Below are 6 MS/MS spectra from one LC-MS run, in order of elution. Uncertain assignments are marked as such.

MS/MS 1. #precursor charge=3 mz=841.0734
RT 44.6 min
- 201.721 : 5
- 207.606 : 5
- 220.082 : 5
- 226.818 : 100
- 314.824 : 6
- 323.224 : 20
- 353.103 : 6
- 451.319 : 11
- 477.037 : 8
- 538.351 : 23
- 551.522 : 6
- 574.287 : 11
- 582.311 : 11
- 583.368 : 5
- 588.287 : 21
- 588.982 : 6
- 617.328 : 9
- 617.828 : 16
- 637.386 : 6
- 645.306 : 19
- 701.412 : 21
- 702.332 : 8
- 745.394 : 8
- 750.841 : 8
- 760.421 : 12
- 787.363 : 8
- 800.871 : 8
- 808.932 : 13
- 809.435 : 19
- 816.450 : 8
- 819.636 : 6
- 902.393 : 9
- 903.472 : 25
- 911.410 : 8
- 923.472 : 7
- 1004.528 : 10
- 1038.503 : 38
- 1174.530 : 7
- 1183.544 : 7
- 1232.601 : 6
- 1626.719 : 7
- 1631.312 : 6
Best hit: (tmtpro)-GN(-nh3)TSLYDHNNNTSDYSK(tmtpro)
Confidence: fair, 70%
Close rivals: anything else (speculative, 30%)
Marked peaks: 451.319 y1; 538.351 y2; 701.412 y3; 816.450 y4; 903.472 y5; 1004.528 y6; 1232.601 y8; 760.421 b5; 923.472 b6; 1038.503 b7; 588.287 b8²⁺; 645.306 b9²⁺; 702.332 b10²⁺; 750.841 b11-NH3²⁺; 800.871 b12-H2O²⁺; 902.393 b14-NH3²⁺

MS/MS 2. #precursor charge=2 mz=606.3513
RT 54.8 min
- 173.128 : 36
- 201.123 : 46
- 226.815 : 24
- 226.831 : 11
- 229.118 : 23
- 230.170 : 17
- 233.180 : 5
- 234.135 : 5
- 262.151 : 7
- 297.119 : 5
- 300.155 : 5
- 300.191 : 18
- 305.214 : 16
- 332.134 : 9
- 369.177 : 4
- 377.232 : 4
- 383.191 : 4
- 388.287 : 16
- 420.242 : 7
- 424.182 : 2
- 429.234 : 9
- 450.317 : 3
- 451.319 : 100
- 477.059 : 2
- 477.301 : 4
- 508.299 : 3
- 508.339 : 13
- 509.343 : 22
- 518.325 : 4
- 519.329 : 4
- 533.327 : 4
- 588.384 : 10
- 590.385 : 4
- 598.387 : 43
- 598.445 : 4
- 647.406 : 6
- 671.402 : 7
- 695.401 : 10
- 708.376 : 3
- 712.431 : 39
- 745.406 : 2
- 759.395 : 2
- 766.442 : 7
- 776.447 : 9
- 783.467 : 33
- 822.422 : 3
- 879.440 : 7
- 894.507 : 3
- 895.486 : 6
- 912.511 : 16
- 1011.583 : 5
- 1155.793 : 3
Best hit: SIVEANFK(tmtpro)
Confidence: firm, 99%
Modified residues: a TMTpro tag on K8; Theoretical neutral mass: 1210.6882 Da; Backbone bonds with an ion: 6 of 7; Protein's organism: Bdellovibrio bacteriovorus; Stretches of unproven order: S1-I2
Marked peaks: 451.319 y1; 598.387 y2; 712.431 y3; 783.467 y4; 912.511 y5; 1011.583 y6; 201.123 b2; 300.191 b3; 429.234 b4; 695.401 y3-NH3; 766.442 y4-NH3; 894.507 y5-H2O; 895.486 y5-NH3; 173.128 a2; 229.118 int(VE); 300.155 int(VEA); 305.214 intact tag

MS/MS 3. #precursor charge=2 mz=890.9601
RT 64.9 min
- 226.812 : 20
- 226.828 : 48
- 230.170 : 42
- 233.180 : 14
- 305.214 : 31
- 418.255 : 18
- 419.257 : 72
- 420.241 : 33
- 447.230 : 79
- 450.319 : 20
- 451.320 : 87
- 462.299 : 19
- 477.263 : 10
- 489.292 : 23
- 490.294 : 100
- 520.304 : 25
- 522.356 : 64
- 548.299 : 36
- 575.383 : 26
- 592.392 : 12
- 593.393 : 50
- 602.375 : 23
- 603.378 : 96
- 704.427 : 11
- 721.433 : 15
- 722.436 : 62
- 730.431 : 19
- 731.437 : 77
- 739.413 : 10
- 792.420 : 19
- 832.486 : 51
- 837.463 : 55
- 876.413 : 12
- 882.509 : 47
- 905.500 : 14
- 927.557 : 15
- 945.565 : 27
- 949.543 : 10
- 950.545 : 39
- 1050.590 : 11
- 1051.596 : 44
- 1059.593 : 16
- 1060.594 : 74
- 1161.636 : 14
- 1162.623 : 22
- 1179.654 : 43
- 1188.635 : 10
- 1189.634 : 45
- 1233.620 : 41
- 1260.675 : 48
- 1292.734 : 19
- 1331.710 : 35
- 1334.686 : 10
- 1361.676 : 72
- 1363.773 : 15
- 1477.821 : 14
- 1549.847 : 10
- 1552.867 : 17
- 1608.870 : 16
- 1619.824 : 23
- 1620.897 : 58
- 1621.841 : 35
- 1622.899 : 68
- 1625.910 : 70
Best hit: (tmtpro)-N(deam)GAPFISINDSGGAR
Confidence: fair, 75%
Close rivals: anything else (speculative, 25%)
Marked peaks: 447.230 y5; 876.413 y9; 1233.620 y12; 1361.676 y14; 420.241 b1; 477.263 b2; 548.299 b3; 792.420 b5; 905.500 b6; 1334.686 b10; 520.304 a3; 305.214 intact tag

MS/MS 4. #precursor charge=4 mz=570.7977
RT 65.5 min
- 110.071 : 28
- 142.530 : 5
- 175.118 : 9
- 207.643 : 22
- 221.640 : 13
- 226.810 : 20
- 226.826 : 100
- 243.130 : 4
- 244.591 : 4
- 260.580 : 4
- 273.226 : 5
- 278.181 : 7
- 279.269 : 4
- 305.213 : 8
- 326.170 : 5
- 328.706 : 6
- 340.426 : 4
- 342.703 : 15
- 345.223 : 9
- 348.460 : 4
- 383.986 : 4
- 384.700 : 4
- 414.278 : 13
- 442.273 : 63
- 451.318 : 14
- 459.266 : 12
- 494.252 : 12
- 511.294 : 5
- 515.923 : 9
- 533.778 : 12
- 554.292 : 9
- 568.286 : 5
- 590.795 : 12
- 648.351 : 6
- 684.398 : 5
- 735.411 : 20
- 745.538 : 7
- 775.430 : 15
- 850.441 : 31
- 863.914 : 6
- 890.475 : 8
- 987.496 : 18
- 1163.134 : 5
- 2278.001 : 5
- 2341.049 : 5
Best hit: (tmtpro)-HIEIN(-nh3)GDNLHDYLGVQR
Confidence: fair, 65%
Close rivals: (tmtpro)-HIEINGDN(-nh3)LHDYLGVQR (speculative, 5%); anything else (speculative, 30%)
Marked peaks (best match): 175.118 y1; 459.266 y4; 735.411 y6; 850.441 y7; 987.496 y8; 494.252 y8²⁺; 442.273 b1; 221.640 b1²⁺; 278.181 b2²⁺; 684.398 b3; 342.703 b3²⁺; 533.778 b7²⁺; 590.795 b8²⁺; 515.923 b11³⁺; 414.278 a1; 110.071 immonium H; 305.213 intact tag

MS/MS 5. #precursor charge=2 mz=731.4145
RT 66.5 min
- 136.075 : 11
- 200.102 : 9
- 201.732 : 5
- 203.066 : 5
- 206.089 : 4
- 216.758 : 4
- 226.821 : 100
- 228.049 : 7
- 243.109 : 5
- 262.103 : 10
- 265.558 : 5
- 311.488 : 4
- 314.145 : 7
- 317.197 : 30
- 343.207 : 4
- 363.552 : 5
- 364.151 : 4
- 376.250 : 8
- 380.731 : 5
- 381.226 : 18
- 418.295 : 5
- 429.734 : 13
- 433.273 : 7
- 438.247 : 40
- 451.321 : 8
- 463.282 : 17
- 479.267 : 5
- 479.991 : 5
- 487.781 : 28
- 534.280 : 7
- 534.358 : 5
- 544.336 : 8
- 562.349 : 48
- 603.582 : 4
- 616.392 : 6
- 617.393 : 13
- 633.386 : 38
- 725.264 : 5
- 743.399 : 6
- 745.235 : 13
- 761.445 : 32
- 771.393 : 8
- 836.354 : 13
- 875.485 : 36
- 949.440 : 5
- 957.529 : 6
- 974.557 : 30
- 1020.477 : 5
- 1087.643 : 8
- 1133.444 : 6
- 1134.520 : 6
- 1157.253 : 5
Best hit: (tmtpro)-ASVAQNVILNE
Confidence: firm, 99%
Modified residues: a TMTpro tag on the N-terminus; Theoretical neutral mass: 1460.8159 Da; Backbone bonds with an ion: 9 of 10; Protein's organism: Bdellovibrio bacteriovorus; Stretches of unproven order: N10-E11
Marked peaks: 262.103 y2; 376.250 b1; 463.282 b2; 562.349 b3; 633.386 b4; 761.445 b5; 875.485 b6; 974.557 b7; 1087.643 b8; 544.336 b3-H2O; 957.529 b7-NH3; 534.358 a3; 314.145 int(AQN)

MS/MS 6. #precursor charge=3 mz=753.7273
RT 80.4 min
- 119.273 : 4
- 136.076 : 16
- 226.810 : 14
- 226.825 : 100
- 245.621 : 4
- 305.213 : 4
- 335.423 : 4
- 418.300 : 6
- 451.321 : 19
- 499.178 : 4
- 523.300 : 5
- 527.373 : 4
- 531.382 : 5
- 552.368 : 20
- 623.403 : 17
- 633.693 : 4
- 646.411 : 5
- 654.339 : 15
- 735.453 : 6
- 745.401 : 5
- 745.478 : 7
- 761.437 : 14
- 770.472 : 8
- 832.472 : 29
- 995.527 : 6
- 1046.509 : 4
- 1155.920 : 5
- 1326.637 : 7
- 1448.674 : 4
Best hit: (tmtpro)-LIN(deam)DAYDSEYFATK(tmtpro)
Confidence: firm, 99%
Modified residues: a TMTpro tag on the N-terminus, deamidation on N3 and a TMTpro tag on K14; Theoretical neutral mass: 2258.1604 Da; Backbone bonds with an ion: 11 of 13; Stretches of unproven order: D7-E9
Marked peaks: 451.321 y1; 552.368 y2; 623.403 y3; 770.472 y4; 418.300 b1; 531.382 b2; 646.411 b3; 761.437 b4; 832.472 b5; 995.527 b6; 1326.637 b9; 136.076 immonium Y; 305.213 intact tag

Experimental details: The protease used was trypsin. Mass spectrometer used: Orbitrap Fusion Lumos.